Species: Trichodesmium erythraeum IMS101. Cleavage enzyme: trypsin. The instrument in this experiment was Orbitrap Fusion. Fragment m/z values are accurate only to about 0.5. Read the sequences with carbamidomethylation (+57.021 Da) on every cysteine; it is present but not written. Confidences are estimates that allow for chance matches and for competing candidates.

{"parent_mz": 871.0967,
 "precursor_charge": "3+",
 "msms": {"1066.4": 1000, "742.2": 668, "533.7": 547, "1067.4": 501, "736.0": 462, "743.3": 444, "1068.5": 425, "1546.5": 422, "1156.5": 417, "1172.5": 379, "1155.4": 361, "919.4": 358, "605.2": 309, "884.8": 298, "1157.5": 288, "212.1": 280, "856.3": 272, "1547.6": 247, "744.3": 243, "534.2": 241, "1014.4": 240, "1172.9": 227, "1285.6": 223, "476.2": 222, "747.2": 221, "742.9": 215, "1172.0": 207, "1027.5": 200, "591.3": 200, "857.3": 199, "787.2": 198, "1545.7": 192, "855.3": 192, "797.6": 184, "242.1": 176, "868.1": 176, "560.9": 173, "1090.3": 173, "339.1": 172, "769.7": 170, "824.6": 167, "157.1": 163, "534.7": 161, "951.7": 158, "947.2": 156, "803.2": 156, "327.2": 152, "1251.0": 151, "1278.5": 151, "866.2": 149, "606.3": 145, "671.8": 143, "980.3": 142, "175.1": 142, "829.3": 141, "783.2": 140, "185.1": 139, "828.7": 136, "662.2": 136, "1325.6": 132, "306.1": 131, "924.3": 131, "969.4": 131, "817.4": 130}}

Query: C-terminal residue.
Residue: arginine (R).

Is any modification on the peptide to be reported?
No modification to report.

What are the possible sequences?
LGVSVMRPEGQEFDPNLHEAVMR (99%)

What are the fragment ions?
y1-H2O (157.1), y1 (175.1), a3 (242.1), y2 (306.1), b4-H2O (339.1), y4 (476.2), y9++ (533.7), y10++ or y15+++ (591.3), y5 (605.2), y5 isotope (606.3), y6 (742.2), y7 (855.3), y8 or b9 (969.4), y9 (1066.4), y9 isotope (1067.4), y20++ (1172.0), b14 (1545.7)

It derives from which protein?
Protein GrpE (grpE, Q114R5), residues 169 to 191.